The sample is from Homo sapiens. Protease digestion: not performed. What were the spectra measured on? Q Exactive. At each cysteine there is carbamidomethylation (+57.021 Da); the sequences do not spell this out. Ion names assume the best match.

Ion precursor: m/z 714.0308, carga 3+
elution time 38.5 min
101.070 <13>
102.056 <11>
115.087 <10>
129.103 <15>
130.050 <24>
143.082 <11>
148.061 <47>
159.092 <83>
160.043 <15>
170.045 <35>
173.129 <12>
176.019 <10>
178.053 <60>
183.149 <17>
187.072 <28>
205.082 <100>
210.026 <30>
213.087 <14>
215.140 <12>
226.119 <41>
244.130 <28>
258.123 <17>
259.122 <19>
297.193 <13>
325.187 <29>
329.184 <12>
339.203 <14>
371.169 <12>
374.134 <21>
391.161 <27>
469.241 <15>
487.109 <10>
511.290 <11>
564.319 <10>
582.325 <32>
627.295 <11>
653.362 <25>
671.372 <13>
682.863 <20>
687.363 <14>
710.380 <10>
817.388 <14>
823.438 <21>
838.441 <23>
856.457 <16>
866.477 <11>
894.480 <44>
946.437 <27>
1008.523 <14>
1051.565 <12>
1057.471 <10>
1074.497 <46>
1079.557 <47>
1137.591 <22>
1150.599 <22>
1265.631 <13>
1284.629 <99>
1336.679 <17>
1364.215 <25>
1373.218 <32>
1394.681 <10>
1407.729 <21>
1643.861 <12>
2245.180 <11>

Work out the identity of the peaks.
| m/z | ion |
|---|---|
| 148.06 | y1 +E |
| 205.08 | y2 +G |
| 391.16 | y3 +W |
| 817.39 | y7 |
| 946.44 | y8 +E |
| 1074.50 | y9 +Q |
| 1284.63 | y11 +PL |
| 143.08 | b2 +AA |
| 244.13 | b3 +T |
| 671.37 | b8 |
| 856.46 | b10 +GQ |
| 130.05 | y1-H2O |
| 187.07 | y2-H2O |
| 1057.47 | y9-NH3 |
| 1394.68 | y12-H2O |
| 226.12 | b3-H2O |
| 325.19 | b4-H2O |
| 469.24 | b6-H2O |
| 582.33 | b7-H2O |
| 653.36 | b8-H2O |
| 710.38 | b9-H2O |
| 838.44 | b10-H2O |
| 115.09 | a2 |
| 258.12 | internal AW |
| 329.18 | internal ATVG |
| 339.20 | internal QPL |
| 101.07 | imm. Q |
| 102.06 | imm. E |
| 159.09 | imm. W |

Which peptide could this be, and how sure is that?
AATVGSLAGQPLQERAQAWGE (99%)

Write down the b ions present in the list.
b2, b3, b8 and b10.